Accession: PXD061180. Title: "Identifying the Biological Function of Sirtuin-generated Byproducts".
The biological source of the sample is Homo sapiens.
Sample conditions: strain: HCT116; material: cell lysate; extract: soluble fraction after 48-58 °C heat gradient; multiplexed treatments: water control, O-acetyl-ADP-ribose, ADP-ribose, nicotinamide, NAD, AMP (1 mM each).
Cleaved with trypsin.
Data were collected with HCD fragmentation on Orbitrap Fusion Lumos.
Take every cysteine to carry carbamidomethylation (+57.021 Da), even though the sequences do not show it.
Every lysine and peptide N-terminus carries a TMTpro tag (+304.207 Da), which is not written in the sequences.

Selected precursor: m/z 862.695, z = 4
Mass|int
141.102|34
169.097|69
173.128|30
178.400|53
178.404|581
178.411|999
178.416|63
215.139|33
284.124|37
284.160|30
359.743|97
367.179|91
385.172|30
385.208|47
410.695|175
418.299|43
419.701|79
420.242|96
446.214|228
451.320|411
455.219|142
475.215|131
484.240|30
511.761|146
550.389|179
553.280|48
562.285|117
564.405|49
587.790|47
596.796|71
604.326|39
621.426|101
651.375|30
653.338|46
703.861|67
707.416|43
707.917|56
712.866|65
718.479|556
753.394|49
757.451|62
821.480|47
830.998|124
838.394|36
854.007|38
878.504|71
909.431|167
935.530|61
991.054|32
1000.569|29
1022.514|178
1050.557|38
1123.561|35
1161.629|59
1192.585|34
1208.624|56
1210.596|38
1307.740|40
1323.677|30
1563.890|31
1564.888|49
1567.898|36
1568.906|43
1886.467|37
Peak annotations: 451.32 -> y1 +K, 550.39 -> y2 +V, 621.43 -> y3 +A, 718.48 -> y4 +P, 359.74 -> y4++, 878.50 -> y5 +C, 935.53 -> y6 +G, 1050.56 -> y7 +D, 1208.62 -> y9 +GT, 420.24 -> b1 +D, 604.33 -> b3 +PS, 838.39 -> b5 +M[Oxidation]S, 909.43 -> b6 +A, 1022.51 -> b7 +I, 1123.56 -> b8 +T, 1210.60 -> b9 +S, 1323.68 -> b10 +L, 1192.59 -> b9-H2O
Plausible peptides:
1. DPSM[Oxidation]SAITSLTVDSVISSQGTDGCPAVK (near certain)
PTMs: oxidation on M4 | Formula: C132[13C]14H245N33[15N]4O53S2 | Calculated mass: 3446.7406 Da | Share of listed intensity explained: 34% | Bond coverage: 16 of 27 | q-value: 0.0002 | Protein match: Zinc finger FYVE domain-containing protein 9 (ZFYVE9, O95405) | Organism: Homo sapiens | Neutral mass: 3446.751 Da | Residues whose order the peaks leave open: P2-S3, M4-S5, T11-Q19, G20-T21